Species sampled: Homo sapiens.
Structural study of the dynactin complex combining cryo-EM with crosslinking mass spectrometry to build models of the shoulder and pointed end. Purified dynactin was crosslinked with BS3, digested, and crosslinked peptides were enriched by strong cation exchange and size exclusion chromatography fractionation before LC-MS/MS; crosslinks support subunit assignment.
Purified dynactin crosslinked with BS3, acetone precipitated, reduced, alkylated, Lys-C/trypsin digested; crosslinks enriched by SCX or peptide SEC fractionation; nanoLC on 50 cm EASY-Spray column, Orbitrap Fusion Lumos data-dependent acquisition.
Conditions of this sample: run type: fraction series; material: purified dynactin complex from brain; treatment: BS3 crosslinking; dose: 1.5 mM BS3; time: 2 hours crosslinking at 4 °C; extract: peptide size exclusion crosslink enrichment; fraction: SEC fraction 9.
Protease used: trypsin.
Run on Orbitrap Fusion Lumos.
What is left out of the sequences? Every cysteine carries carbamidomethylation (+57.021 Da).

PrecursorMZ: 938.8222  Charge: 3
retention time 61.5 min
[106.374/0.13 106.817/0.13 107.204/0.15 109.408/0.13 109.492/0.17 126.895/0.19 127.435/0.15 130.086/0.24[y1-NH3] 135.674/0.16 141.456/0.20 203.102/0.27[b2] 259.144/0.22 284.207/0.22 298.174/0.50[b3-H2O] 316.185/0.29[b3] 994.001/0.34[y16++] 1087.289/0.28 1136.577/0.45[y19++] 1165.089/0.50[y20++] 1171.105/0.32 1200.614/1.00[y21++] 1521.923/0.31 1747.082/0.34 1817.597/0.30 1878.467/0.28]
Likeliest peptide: TTLVAGSVVMAFEEVCPERIDLIHK [fairly high, 90%]
Modifications: only the fixed ones; Formula: C124H204N32O38S2; Theoretical neutral mass: 2813.4456 Da; Intensity explained: 50%; Bonds covered: 6 of 24; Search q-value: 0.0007; Protein match: AP-3 complex subunit beta-2 (AP3B2, Q13367); Location: 195-219; Taxon: Homo sapiens; Residues the ladder does not order: S7-V9, M10-K25